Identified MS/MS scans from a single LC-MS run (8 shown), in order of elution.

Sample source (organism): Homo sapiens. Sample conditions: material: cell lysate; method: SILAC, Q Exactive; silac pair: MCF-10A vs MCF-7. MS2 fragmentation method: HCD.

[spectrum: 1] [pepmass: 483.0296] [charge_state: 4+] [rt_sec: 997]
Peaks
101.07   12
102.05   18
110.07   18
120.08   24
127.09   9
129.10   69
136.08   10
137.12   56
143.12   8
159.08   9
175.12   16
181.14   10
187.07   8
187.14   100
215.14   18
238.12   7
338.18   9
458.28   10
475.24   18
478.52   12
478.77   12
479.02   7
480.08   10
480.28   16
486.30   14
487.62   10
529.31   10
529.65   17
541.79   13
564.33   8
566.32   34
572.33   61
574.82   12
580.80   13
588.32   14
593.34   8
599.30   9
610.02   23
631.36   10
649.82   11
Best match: TLEEKRKEKAKIHYR
Reliability: firm, 99%
Could also be: none
Share of listed intensity explained: 52%
Labelled peaks: {"175.12": "y1", "338.18": "y2", "475.24": "y3", "238.12": "y3++", "588.32": "y4", "458.28": "y7++", "486.30": "y11+++", "529.31": "y12+++", "572.33": "y13+++", "610.02": "y14+++", "215.14": "b2", "187.14": "a2", "478.52": "prec-H2O++++", "478.77": "prec-NH3++++", "102.05": "Imm-E", "110.07": "Imm-H", "136.08": "Imm-Y", "529.65": "y12+++ isotope"}

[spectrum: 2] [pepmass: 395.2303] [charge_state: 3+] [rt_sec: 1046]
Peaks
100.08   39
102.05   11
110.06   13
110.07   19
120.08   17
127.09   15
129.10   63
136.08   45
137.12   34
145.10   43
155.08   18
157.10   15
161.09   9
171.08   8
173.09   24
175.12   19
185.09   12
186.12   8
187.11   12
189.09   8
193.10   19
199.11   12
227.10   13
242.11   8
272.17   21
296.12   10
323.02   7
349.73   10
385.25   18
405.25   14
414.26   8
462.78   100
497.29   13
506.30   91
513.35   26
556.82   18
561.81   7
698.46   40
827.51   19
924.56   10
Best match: ATSPEGKKLPR
Reliability: firm, 99%
Could also be: none
Share of listed intensity explained: 67%
Labelled peaks: {"175.12": "y1", "272.17": "y2", "385.25": "y3", "513.35": "y4", "698.46": "y6", "349.73": "y6++", "827.51": "y7", "414.26": "y7++", "924.56": "y8", "462.78": "y8++", "506.30": "y9++", "556.82": "y10++", "173.09": "b2", "405.25": "y7-H2O++", "497.29": "y9-H2O++", "155.08": "b2-H2O", "242.11": "b3-H2O", "145.10": "a2", "157.10": "internal SP-CO", "161.09": "internal TS-CO", "171.08": "internal TS-H2O", "185.09": "internal SP", "186.12": "internal GK", "189.09": "internal TS", "199.11": "internal PE-CO", "227.10": "internal PE", "102.05": "Imm-E"}

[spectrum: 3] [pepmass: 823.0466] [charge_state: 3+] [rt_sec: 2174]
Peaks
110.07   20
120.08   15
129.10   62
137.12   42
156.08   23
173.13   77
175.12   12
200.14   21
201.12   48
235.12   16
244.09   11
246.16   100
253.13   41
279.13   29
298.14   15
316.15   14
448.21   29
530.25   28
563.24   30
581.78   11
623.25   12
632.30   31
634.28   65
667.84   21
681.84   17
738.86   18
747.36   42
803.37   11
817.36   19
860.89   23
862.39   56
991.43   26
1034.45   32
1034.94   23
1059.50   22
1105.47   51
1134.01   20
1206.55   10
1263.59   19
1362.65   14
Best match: SLAKGDRSEDFGVNEDLADSDAR
Reliability: firm, 99%
Could also be: none
Share of listed intensity explained: 71%
Labelled peaks: {"175.12": "y1", "246.16": "y2", "448.21": "y4", "563.24": "y5", "634.28": "y6", "747.36": "y7", "862.39": "y8", "991.43": "y9", "1105.47": "y10", "1034.45": "y19++", "1134.01": "y21++", "201.12": "b2", "1059.50": "b10", "530.25": "b10++", "1263.59": "b12", "632.30": "b12++", "1362.65": "b13", "681.84": "b13++", "738.86": "b14++", "803.37": "b15++", "860.89": "b16++", "173.13": "a2", "817.36": "prec-NH3+++", "200.14": "internal AK", "244.09": "internal NE", "120.08": "Imm-F"}

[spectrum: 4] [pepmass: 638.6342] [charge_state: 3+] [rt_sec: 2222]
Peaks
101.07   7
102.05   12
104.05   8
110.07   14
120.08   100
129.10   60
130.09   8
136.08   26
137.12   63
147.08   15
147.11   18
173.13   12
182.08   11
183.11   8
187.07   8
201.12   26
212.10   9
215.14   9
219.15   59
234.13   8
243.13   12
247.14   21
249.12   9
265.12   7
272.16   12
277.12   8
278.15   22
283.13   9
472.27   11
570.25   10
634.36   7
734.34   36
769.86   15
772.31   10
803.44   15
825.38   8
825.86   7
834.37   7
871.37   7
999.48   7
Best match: VFEAPNQEKVSDYEMK
Reliability: firm, 99%
Could also be: none
Share of listed intensity explained: 64%
Labelled peaks: {"147.11": "y1", "278.15": "y2", "570.25": "y4", "772.31": "y6", "871.37": "y7", "999.48": "y8", "734.34": "y12++", "769.86": "y13++", "834.37": "y14++", "247.14": "b2", "129.10": "y1-H2O", "130.09": "y1-NH3", "277.12": "y4-NH3++", "825.38": "y14-H2O++", "825.86": "y14-NH3++", "219.15": "a2", "212.10": "internal PN", "101.07": "Imm-Q", "102.05": "Imm-E", "104.05": "Imm-M", "120.08": "Imm-F", "136.08": "Imm-Y"}

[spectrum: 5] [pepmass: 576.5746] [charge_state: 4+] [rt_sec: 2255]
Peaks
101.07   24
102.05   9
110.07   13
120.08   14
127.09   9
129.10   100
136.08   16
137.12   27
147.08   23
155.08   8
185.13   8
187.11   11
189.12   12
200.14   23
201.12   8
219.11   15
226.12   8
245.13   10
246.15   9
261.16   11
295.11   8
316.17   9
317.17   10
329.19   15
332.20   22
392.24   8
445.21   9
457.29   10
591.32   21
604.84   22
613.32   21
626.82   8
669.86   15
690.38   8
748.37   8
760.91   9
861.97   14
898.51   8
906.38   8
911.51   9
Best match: AKGPQVSGELKGPGVDVNLKGPR
Reliability: good, 90%
Could also be: none
Share of listed intensity explained: 27%
Labelled peaks: {"329.19": "y3", "457.29": "y4", "392.24": "y7++", "898.51": "y8", "604.84": "y12++", "861.97": "y17++", "911.51": "y18++", "200.14": "b2", "760.91": "b16++", "120.08": "b3-H2O++", "101.07": "Imm-Q", "102.05": "Imm-E"}

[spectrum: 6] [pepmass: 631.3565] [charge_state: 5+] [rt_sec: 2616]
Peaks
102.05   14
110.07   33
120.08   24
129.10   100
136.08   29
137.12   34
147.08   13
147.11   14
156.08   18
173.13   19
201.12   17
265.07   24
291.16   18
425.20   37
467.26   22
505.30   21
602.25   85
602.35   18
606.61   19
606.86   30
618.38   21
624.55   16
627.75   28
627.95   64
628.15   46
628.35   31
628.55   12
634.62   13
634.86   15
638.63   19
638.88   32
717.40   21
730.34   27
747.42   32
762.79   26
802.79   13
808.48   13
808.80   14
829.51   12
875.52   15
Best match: SGREGDKHTLSKKELKELIQKELTIGSK
Reliability: good, 90%
Could also be: none
Share of listed intensity explained: 70%
Labelled peaks: {"147.11": "y1", "291.16": "y3", "505.30": "y5", "618.38": "y6", "747.42": "y7", "875.52": "y8", "762.79": "y20+++", "808.48": "y21+++", "602.25": "b6", "730.34": "b7", "717.40": "b19+++", "802.79": "b21+++", "129.10": "y1-H2O", "606.86": "y11-NH3++", "425.20": "b8-H2O++", "627.75": "prec-H2O^5", "627.95": "prec-NH3^5", "173.13": "internal LS-CO", "201.12": "internal LS", "102.05": "Imm-E", "110.07": "Imm-H", "628.15": "prec-NH3^5 isotope", "628.35": "prec-NH3^5 2nd isotope", "628.55": "prec-NH3^5 3rd isotope"}

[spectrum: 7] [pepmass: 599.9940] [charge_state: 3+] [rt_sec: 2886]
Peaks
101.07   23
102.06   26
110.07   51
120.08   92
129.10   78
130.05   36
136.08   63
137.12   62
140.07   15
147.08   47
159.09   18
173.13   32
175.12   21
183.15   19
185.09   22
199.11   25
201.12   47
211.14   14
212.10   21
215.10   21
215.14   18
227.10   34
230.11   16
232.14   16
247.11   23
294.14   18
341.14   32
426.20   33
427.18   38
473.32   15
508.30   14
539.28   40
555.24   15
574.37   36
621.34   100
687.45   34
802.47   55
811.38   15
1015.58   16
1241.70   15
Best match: QTVDIPENVDITLKGR
Reliability: firm, 99%
Could also be: none
Share of listed intensity explained: 42%
Labelled peaks: {"175.12": "y1", "232.14": "y2", "473.32": "y4", "574.37": "y5", "687.45": "y6", "802.47": "y7", "1015.58": "y9", "508.30": "y9++", "621.34": "y11++", "230.11": "b2", "212.10": "b2-H2O", "426.20": "b4-H2O", "427.18": "b4-NH3", "539.28": "b5-H2O", "101.07": "a1", "341.14": "internal PEN", "555.24": "internal PENVD", "102.06": "Imm-E"}

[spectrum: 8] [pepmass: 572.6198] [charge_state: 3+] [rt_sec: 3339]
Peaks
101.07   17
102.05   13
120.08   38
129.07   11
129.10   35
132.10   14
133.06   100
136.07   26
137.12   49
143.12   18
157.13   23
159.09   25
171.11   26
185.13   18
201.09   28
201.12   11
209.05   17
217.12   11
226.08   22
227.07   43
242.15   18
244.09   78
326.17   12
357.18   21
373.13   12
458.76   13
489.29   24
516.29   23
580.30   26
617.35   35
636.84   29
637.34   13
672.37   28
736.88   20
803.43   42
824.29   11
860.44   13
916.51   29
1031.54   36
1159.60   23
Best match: DQEAIQDLWQWRK
Reliability: firm, 99%
Could also be: none
Share of listed intensity explained: 63%
Labelled peaks: {"489.29": "y3", "617.35": "y4", "803.43": "y5", "916.51": "y6", "458.76": "y6++", "1031.54": "y7", "1159.60": "y8", "580.30": "y8++", "636.84": "y9++", "672.37": "y10++", "736.88": "y11++", "244.09": "b2", "373.13": "b3", "129.10": "y1-H2O", "226.08": "b2-H2O", "227.07": "b2-NH3", "157.13": "internal AI-CO", "185.13": "internal AI", "201.09": "internal EA", "242.15": "internal IQ", "357.18": "internal IQD", "101.07": "Imm-Q", "102.05": "Imm-E", "159.09": "Imm-W"}